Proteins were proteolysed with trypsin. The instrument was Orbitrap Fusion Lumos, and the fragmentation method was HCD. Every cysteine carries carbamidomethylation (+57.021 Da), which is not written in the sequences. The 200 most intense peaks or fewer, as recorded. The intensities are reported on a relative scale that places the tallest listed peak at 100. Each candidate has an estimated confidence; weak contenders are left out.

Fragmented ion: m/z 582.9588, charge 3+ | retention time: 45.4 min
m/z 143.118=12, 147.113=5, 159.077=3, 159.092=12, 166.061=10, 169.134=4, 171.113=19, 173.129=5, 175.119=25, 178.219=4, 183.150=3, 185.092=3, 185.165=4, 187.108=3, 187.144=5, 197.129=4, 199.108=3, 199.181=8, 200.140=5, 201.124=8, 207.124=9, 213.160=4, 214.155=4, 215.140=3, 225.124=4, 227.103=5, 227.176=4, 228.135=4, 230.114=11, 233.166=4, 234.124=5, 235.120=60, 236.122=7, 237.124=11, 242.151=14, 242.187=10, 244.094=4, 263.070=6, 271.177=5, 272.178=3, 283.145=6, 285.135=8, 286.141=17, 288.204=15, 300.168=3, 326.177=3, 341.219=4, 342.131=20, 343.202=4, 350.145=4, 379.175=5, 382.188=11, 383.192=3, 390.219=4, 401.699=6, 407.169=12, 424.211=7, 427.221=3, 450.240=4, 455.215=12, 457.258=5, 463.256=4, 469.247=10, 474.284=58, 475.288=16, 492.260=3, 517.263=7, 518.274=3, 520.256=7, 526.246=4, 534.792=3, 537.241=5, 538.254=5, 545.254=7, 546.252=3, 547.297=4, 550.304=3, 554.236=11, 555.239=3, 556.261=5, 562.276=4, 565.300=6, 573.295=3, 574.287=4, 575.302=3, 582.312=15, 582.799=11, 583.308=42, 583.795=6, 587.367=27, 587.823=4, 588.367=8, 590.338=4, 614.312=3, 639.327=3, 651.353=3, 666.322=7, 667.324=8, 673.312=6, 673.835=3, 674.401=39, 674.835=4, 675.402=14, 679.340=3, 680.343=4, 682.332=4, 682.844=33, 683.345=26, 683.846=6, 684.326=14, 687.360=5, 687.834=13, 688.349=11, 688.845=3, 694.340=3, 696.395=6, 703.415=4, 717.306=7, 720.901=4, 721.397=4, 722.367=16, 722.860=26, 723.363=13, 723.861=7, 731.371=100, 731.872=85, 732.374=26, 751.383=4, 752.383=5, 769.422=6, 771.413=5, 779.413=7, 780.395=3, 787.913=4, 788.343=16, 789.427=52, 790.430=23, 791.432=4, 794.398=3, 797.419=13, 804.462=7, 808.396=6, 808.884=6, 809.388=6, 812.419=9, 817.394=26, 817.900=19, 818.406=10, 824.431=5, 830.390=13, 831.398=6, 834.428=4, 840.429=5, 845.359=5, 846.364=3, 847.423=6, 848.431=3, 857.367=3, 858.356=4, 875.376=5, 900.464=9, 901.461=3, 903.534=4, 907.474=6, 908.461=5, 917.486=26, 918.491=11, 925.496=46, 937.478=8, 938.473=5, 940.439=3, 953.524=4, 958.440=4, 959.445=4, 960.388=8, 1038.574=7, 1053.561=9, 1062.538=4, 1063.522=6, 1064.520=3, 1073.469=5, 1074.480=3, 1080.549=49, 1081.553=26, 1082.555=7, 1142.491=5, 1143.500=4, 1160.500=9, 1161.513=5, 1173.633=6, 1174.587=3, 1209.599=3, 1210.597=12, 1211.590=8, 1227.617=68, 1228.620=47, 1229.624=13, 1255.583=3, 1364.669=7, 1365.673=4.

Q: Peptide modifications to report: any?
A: No reportable modification.

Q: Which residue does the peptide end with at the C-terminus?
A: R (arginine).

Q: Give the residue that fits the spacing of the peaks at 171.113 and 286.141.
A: gap=115.028; residue=aspartate (D); residue mass=115.027

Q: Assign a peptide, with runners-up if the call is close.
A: LGDPHFYQDSLWLR, probability 99%

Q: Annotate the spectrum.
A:
175.119: y1
288.204: y2
474.284: y3
587.367: y4
674.401: y5
789.427: y6
917.486: y7
1080.549: y8
1227.617: y9
614.312: y9^2
1364.669: y10
682.844: y10^2
731.371: y11^2
817.394: y13^2
171.113: b2
286.141: b3
520.256: b5
667.324: b6
830.390: b7
958.440: b8
1073.469: b9
537.241: b9^2
1160.500: b10
271.177: y2-17
457.258: y3-17
771.413: y6-18
900.464: y7-17
450.240: y7-18^2
1062.538: y8-18
1063.522: y8-17
1209.599: y9-18
1210.597: y9-17
673.835: y10-18^2
722.367: y11-18^2
722.860: y11-17^2
808.396: y13-18^2
808.884: y13-17^2
940.439: b8-18
1142.491: b10-18
1255.583: b11-18
143.118: a2
492.260: a5
639.327: a6
173.129: internal SL-28
201.124: internal SL
207.124: internal PH-28
235.120: internal PH
244.094: internal QD
285.135: internal HF
350.145: internal DPH
382.188: internal PHF
407.169: internal GDPH
545.254: internal PHFY
673.312: internal PHFYQ
788.343: internal PHFYQD
159.092: imm W
236.122: internal PH iso1
383.192: internal PHF iso1
475.288: y3 iso1
546.252: internal PHFY iso1
588.367: y4 iso1
675.402: y5 iso1
683.345: y10^2 iso1
683.846: y10^2 iso2
723.363: y11-17^2 iso1
723.861: y11-17^2 iso2
731.872: y11^2 iso1
732.374: y11^2 iso2
790.430: y6 iso1
791.432: y6 iso2
809.388: y13-17^2 iso1
817.900: y13^2 iso1
818.406: y13^2 iso2
831.398: b7 iso1
901.461: y7-17 iso1
918.491: y7 iso1
959.445: b8 iso1
1064.520: y8-17 iso1
1074.480: b9 iso1
1081.553: y8 iso1
1082.555: y8 iso2
1143.500: b10-18 iso1
1211.590: y9-17 iso1
1228.620: y9 iso1
1229.624: y9 iso2
1365.673: y10 iso1

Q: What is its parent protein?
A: Transmembrane protein 138 (TMEM138, Q9NPI0), residues 141 to 154.